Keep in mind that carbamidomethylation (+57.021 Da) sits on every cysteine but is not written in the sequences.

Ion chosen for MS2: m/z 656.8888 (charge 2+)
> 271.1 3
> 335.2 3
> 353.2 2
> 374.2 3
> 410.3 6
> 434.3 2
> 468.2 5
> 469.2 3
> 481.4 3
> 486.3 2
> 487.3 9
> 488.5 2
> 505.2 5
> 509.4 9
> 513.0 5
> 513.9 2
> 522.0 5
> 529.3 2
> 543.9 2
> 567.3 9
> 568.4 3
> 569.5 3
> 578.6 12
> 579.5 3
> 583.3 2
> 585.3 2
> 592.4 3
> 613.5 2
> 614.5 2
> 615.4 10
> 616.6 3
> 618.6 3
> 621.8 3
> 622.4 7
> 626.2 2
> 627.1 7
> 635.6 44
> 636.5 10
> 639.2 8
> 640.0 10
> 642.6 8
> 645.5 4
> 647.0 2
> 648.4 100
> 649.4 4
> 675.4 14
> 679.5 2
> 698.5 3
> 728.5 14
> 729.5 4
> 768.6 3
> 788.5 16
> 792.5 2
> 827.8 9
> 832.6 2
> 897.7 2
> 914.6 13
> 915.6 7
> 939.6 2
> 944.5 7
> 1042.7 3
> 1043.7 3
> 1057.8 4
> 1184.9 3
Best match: (+43.01)-NLQSVLQLARK
Reliability: 90%
Modified residues: carbamylation on the N-terminus; Precursor error: +0.6 ppm; Explained intensity: 24%; Bonds covered: 8 of 10; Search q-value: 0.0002; Protein: Ribonuclease J2 (rnjB, O31760); Position in protein: 259-269; Protein's organism: Bacillus subtilis; Order not fixed by the main ion series: A9-K11
Labelled peaks:
> 271.1 3 [b2]
> 335.2 3 [unknown]
> 353.2 2 [unknown]
> 374.2 3 [y3]
> 410.3 6 [unknown]
> 434.3 2 [unknown]
> 468.2 5 [b4-H2O]
> 469.2 3 [unknown]
> 481.4 3 [unknown]
> 486.3 2 [b4]
> 487.3 9 [y4]
> 488.5 2 [y4 M+1]
> 505.2 5 [unknown]
> 509.4 9 [unknown]
> 513.0 5 [unknown]
> 513.9 2 [unknown]
> 522.0 5 [unknown]
> 529.3 2 [unknown]
> 543.9 2 [unknown]
> 567.3 9 [b5-H2O]
> 568.4 3 [unknown]
> 569.5 3 [unknown]
> 578.6 12 [y10^2]
> 579.5 3 [unknown]
> 583.3 2 [unknown]
> 585.3 2 [b5]
> 592.4 3 [unknown]
> 613.5 2 [unknown]
> 614.5 2 [unknown]
> 615.4 10 [y5]
> 616.6 3 [y5 M+1]
> 618.6 3 [unknown]
> 621.8 3 [unknown]
> 622.4 7 [unknown]
> 626.2 2 [unknown]
> 627.1 7 [unknown]
> 635.6 44 [unknown]
> 636.5 10 [unknown]
> 639.2 8 [unknown]
> 640.0 10 [unknown]
> 642.6 8 [unknown]
> 645.5 4 [unknown]
> 647.0 2 [unknown]
> 648.4 100 [unknown]
> 649.4 4 [unknown]
> 675.4 14 [unknown]
> 679.5 2 [unknown]
> 698.5 3 [b6]
> 728.5 14 [y6]
> 729.5 4 [y6 M+1]
> 768.6 3 [unknown]
> 788.5 16 [unknown]
> 792.5 2 [unknown]
> 827.8 9 [unknown]
> 832.6 2 [unknown]
> 897.7 2 [unknown]
> 914.6 13 [y8]
> 915.6 7 [y8 M+1]
> 939.6 2 [b8]
> 944.5 7 [unknown]
> 1042.7 3 [y9]
> 1043.7 3 [y9 M+1]
> 1057.8 4 [unknown]
> 1184.9 3 [unknown]

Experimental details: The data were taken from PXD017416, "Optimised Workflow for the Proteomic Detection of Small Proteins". Sample source (organism): Bacillus subtilis subsp. subtilis str. 168. Sample conditions: strain: 168 trp+; material: cells; extract: Lys-C digest; method: LTQ Orbitrap Elite, CID. The method of fragmentation was CID. The fragment scans are low resolution (about ±0.5 m/z).